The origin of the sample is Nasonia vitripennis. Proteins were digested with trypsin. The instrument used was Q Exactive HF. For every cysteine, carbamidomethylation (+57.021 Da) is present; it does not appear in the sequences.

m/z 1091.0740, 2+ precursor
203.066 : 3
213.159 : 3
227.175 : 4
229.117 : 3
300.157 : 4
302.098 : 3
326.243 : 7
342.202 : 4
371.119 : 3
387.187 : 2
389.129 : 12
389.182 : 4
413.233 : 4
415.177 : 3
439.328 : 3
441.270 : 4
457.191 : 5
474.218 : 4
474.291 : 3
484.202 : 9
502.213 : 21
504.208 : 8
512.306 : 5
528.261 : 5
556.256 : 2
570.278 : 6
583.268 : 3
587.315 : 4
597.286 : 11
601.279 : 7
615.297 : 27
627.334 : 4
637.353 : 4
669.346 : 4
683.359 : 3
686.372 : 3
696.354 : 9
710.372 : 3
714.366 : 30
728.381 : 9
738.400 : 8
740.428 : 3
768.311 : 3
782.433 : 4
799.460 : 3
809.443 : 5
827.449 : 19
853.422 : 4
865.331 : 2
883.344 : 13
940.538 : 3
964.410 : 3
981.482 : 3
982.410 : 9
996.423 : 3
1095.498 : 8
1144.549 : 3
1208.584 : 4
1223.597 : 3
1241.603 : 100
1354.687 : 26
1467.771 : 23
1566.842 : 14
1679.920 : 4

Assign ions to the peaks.
y4 474.291, y5 +Y 637.353, y6 +T 738.400, y7 +D 853.422, y8 +Q 981.482, y9 +Y 1144.549, y10 +P 1241.603, y11 +I 1354.687, y12 +L 1467.771, y13 +V 1566.842, y14 +L 1679.920, b2 +SD 203.066, b4 +AD 389.129, b5 +L 502.213, b6 +L 615.297, b7 +V 714.366, b8 +L 827.449, b9 +I 940.538, y10-H2O 1223.597, b4-H2O 371.119, b5-H2O 484.202, b6-H2O 597.286, b7-H2O 696.354, b8-H2O 809.443, a5 474.218, a7 686.372, int. LV 213.159, int. LL 227.175, int. DL 229.117, int. ADL 300.157, int. DAD 302.098, int. LLV 326.243, int. DLL 342.202, int. PYQ 389.182, int. LLVL 439.328, int. DLLV 441.270, int. PYQD 504.208

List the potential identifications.
SDADLLVLIPYQDTYDVIK (0.99)

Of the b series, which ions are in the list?
b2, b4, b5, b6, b7, b8 and b9.